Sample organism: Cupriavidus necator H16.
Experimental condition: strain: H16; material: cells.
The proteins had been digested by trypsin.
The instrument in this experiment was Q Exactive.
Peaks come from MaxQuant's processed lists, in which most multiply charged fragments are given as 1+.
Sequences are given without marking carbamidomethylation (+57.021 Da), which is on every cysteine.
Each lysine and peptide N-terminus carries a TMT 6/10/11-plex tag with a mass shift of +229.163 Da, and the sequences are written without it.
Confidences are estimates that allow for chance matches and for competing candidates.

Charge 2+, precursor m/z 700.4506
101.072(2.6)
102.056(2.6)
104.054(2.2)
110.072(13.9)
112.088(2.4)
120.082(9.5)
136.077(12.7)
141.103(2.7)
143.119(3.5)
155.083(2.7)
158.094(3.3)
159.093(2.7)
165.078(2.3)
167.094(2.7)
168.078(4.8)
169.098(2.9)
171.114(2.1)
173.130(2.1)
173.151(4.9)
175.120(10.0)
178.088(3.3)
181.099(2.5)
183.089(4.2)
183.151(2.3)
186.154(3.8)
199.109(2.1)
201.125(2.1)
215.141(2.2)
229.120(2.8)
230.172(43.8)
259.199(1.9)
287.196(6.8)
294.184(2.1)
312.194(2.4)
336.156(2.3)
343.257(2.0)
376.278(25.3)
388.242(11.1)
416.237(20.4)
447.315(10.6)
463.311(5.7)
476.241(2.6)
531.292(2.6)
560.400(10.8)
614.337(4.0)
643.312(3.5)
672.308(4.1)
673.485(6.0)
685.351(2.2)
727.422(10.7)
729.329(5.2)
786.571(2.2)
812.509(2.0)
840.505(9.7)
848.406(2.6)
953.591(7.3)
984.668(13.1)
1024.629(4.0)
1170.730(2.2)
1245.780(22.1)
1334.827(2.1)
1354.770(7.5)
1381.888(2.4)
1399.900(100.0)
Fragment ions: {"y1 +K": 376.278, "y2 +A": 447.315, "y3 +L": 560.400, "y4 +I": 673.485, "y5 +L": 786.571, "y7 +PT": 984.668, "b1 +G": 287.196, "b2 +Q(+0.98)": 416.237, "b4 +PT": 614.337, "b5 +L": 727.422, "b6 +I": 840.505, "b7 +L": 953.591, "b8 +A": 1024.629, "a1": 259.199, "a2": 388.242, "a6": 812.509, "prec": 1399.900, "int(PTL-H2O)": 294.184, "int(PTL)": 312.194, "tag ion": 230.172}
Proposed peptide: GQ(+0.98)PTLILAK
Certainty: high, 99%
Mods: deamidation on Q2; Formula: C59[13C]8H116N12[15N]2O17; Calculated mass: 1398.8852 Da; Intensity explained: 61%; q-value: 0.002; Protein: Pyruvate dehydrogenase E1 component (pdhA, Q59097); Residues the ladder does not order: P3-T4